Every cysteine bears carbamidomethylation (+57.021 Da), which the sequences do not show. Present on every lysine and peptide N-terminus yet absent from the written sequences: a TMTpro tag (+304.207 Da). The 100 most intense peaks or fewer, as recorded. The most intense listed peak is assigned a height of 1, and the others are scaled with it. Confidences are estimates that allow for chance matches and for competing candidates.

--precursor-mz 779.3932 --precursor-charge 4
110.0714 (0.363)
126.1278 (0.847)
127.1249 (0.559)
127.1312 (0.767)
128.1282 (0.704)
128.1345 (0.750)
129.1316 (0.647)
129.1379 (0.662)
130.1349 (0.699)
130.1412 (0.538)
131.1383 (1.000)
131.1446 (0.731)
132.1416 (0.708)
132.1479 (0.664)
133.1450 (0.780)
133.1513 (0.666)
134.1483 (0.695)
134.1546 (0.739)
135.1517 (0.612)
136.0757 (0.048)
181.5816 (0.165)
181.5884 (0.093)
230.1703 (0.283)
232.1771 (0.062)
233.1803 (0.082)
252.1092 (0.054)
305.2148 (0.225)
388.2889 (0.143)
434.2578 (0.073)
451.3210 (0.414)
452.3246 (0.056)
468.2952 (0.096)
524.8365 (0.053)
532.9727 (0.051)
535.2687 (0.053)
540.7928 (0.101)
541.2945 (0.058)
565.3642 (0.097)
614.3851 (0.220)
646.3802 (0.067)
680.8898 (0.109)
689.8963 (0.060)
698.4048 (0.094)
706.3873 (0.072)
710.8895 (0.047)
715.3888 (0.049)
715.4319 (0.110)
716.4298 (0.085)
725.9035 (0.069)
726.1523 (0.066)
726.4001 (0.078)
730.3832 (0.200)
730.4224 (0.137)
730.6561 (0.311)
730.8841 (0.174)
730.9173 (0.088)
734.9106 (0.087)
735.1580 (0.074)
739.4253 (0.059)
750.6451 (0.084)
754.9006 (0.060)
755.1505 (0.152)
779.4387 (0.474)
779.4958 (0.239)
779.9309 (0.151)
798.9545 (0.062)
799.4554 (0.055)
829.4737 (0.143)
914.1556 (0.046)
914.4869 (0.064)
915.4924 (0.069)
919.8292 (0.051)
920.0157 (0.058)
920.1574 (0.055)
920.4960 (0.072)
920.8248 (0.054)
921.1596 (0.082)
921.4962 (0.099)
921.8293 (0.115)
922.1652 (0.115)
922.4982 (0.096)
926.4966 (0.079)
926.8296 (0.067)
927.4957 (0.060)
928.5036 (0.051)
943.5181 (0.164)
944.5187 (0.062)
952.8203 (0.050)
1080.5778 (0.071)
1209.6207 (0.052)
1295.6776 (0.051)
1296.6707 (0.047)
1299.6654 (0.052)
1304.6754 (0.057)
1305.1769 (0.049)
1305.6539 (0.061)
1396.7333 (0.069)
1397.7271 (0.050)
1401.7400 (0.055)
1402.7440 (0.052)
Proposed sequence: EKS[+79.9663]IENS[+79.9663]VHLEHNNTYK - high, 99%
Formula: C111[13C]21H213N29[15N]6O46P2; Calculated monoisotopic mass: 3113.5406 Da; Explained intensity: 76%; Protein's organism: Plasmodium falciparum; Measured neutral mass: 3113.544 Da; Stretches of unproven order: K2-V8, H9-L10
Peak identities: 110.0714 H immonium, 126.1278 reporter, 127.1249 reporter, 127.1312 reporter, 128.1282 reporter, 128.1345 reporter, 129.1316 reporter, 129.1379 reporter, 130.1349 reporter, 130.1412 reporter, 131.1383 reporter, 131.1446 reporter, 132.1416 reporter, 132.1479 reporter, 133.1450 reporter, 133.1513 reporter, 134.1483 reporter, 134.1546 reporter, 135.1517 reporter, 136.0757 Y immonium, 305.2148 cleaved tag, 434.2578 b1, 451.3210 y1, 452.3246 y1 iso1, 468.2952 b3-H3PO4(2+), 524.8365 b4-H3PO4(2+), 540.7928 y6(2+), 541.2945 y6(2+) iso1, 614.3851 y2, 646.3802 b6-H3PO4(2+), 698.4048 y3-NH3, 715.4319 y3, 716.4298 y3 iso1, 730.3832 y9(2+), 730.8841 y9(2+) iso1, 754.9006 precursor-H3PO4(4+), 755.1505 precursor-H3PO4(4+) iso1, 829.4737 y4, 926.4966 y5-NH3, 927.4957 y5-NH3 iso1, 928.5036 y5-NH3 iso2, 943.5181 y5, 944.5187 y5 iso1, 1080.5778 y6, 1209.6207 y7

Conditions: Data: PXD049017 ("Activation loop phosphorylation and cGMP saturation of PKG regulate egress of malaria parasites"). This sample is of Plasmodium falciparum 3D7 origin. Sample details: strain: 3D7; material: schizonts; treatment: compound 2 for 2 h then washout for 15 min; extract: phosphopeptides (SMOAC TiO2 and Fe-NTA), high pH reversed-phase fraction; tmt mix: PKG-GFP control, pkg T695A and pkg T695E lines (rapamycin treated), 3 biological x 2 technical replicates; fraction: 4. Proteolysis: trypsin. The fragmentation method was HCD, and the measurements were made on Orbitrap Eclipse.